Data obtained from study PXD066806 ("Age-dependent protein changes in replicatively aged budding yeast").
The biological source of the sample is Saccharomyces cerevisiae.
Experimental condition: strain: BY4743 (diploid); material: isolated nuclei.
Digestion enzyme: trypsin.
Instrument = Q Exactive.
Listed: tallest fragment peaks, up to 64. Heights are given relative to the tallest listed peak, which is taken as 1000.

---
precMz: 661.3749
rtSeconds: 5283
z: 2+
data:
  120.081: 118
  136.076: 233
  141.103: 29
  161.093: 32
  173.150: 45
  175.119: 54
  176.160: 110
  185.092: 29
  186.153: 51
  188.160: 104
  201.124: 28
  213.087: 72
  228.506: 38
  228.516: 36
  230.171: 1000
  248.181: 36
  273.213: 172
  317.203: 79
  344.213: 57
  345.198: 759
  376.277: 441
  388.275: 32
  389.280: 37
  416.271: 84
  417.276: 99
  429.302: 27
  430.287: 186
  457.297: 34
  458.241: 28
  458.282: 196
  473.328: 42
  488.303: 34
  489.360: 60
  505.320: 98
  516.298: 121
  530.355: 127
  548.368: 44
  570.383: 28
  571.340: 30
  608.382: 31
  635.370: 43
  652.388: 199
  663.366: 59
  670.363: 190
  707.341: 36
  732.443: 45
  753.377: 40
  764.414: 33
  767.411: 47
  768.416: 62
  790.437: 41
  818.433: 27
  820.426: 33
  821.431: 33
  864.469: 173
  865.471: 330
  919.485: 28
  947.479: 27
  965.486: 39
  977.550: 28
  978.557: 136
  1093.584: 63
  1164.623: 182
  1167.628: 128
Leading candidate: (+229.16)-DLPDFEK(+229.16)
Match probability: 0.99
Alternatives: none found
Modifications: a TMT 6/10/11-plex tag on the N-terminus and a TMT 6/10/11-plex tag on K7 | Explained intensity: 51% | Cleavages seen: 6 of 6 | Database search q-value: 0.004 | Protein match: Large ribosomal subunit protein uL10 (RPP0, P05317) | Position in protein: 69-75 | Species: Saccharomyces cerevisiae | Order not shown by the fragments: none
Ion assignments: y1 at 376.277; y2 at 505.320; y3 at 652.388; y4 at 767.411; y5 at 864.469; y6 at 977.550; b1 at 345.198; b2 at 458.282; b4 at 670.363; a1 at 317.203; a2 at 430.287; F immonium at 120.081; whole tag at 230.171